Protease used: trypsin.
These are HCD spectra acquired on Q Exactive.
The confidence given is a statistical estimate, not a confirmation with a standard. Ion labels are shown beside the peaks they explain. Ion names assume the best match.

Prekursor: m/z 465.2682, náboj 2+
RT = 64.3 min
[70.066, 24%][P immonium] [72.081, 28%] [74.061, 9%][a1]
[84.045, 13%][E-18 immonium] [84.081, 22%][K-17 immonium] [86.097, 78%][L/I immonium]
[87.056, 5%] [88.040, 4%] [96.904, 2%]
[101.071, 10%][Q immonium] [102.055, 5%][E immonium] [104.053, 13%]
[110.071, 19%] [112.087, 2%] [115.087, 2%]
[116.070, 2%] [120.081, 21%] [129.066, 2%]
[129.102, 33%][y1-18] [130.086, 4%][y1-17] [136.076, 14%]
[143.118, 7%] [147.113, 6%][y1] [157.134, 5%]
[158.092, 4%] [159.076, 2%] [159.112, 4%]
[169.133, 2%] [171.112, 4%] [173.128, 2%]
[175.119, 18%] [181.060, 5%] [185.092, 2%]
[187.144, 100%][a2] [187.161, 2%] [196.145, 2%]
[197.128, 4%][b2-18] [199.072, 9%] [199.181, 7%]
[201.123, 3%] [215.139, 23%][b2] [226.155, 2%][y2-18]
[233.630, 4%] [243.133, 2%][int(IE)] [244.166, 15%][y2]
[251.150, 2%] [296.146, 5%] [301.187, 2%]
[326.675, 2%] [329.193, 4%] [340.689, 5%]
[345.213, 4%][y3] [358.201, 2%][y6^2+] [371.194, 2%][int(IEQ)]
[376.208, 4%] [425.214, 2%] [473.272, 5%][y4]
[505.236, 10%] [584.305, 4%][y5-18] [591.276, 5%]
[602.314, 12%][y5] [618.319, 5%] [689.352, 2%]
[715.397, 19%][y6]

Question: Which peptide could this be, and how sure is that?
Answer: TLIEQTPK
Probability: 99%
Next best: none found

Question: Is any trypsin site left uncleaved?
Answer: Zero.

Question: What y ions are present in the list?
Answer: y1, y2, y3, y4, y5 and y6.

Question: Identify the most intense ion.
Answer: m/z 187.144 is assigned as a2, that is, the first 2 residues (TL), charge 1+, minus CO.